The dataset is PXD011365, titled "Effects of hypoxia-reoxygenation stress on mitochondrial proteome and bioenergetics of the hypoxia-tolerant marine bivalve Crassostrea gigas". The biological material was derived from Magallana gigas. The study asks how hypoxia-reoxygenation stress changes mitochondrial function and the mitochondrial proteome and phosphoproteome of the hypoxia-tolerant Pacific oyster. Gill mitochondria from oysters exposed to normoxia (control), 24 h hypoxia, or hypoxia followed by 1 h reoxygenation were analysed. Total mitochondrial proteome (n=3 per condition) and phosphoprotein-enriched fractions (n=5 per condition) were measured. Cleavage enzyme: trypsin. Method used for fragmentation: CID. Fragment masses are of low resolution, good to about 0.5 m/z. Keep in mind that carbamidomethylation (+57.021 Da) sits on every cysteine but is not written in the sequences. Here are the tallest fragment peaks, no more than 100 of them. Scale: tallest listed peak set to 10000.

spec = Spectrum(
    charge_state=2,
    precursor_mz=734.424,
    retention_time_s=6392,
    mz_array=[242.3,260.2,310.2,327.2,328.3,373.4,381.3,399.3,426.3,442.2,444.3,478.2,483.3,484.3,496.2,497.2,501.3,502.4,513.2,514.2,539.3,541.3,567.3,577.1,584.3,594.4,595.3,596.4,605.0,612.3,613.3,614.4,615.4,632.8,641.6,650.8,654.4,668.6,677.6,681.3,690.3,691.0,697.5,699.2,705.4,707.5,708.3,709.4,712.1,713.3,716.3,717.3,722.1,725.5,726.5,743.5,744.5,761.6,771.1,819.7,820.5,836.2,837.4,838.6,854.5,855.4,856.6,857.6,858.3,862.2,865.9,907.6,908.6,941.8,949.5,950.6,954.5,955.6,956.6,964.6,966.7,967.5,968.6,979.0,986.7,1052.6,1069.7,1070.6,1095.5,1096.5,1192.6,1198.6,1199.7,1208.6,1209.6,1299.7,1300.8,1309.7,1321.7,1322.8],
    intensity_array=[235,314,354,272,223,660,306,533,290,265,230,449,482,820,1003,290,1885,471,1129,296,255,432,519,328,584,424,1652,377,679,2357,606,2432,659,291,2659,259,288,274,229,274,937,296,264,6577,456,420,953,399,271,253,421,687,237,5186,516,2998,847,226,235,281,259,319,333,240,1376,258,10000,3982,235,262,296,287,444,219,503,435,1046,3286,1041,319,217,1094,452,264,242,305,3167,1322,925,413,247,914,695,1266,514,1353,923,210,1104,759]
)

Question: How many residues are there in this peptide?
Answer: The peptide has 13 residues.

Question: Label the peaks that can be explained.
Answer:
- 260.2: y2 +IK
- 373.4: y3 +L
- 501.3: y4 +Q
- 614.4: y5 +I
- 743.5: y6 +E
- 856.6: y7 +L
- 955.6: y8 +V
- 1069.7: y9 +N
- 1198.6: y10 +E
- 1299.7: y11 +T
- 699.2: y12²⁺ +P
- 399.3: b4
- 513.2: b5 +N
- 612.3: b6 +V
- 854.5: b8 +LE
- 967.5: b9 +I
- 1095.5: b10 +Q
- 1208.6: b11 +L
- 1321.7: b12 +I
- 483.3: y4-H2O
- 484.3: y4-NH3
- 1052.6: y9-NH3
- 496.2: b5-NH3
- 595.3: b6-NH3
- 708.3: b7-NH3
- 837.4: b8-NH3
- 949.5: b9-H2O
- 584.3: a6
- 725.5: p-H2O²⁺
- 497.2: b5-NH3+i
- 502.4: y4+i
- 514.2: b5+i
- 613.3: b6+i
- 615.4: y5+i
- 709.4: b7-NH3+i
- 744.5: y6+i
- 855.4: b8+i
- 857.6: y7+i
- 956.6: y8+i
- 968.6: b9+i
- 1070.6: y9+i
- 1096.5: b10+i
- 1199.7: y10+i
- 1209.6: b11+i
- 1300.8: y11+i
- 1322.8: b12+i

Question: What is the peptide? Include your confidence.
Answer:
#1 APTENVLEIQLIK, firm, 99%

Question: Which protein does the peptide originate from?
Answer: Disks large-like protein 1 (A0A8W8IR75), residues 246 to 258 (other genes whose proteins hold it: 2).